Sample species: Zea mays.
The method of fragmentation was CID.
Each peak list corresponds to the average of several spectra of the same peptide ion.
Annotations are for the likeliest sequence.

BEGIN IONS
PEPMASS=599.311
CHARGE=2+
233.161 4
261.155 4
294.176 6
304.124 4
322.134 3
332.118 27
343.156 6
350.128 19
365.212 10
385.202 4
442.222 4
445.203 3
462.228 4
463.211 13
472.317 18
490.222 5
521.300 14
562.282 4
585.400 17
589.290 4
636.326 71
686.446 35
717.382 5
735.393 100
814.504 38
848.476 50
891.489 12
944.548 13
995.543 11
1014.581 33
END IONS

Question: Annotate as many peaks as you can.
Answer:
261.155  y5 2+
294.176  y2
322.134  a3
332.118  b3-H2O
343.156  int N[Deamidated]GVA
350.128  b3
365.212  y3
385.202  int LVN[Deamidated]G
445.203  b4-H2O
463.211  b4
521.300  y5
562.282  b5
636.326  y6
735.393  y7
848.476  y8
995.543  y9

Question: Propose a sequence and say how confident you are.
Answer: DSFLVN[Deamidated]GVAFK
Estimated probability: 99%
Runners-up: none

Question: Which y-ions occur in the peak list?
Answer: y2, y3, y5, y6, y7, y8 and y9.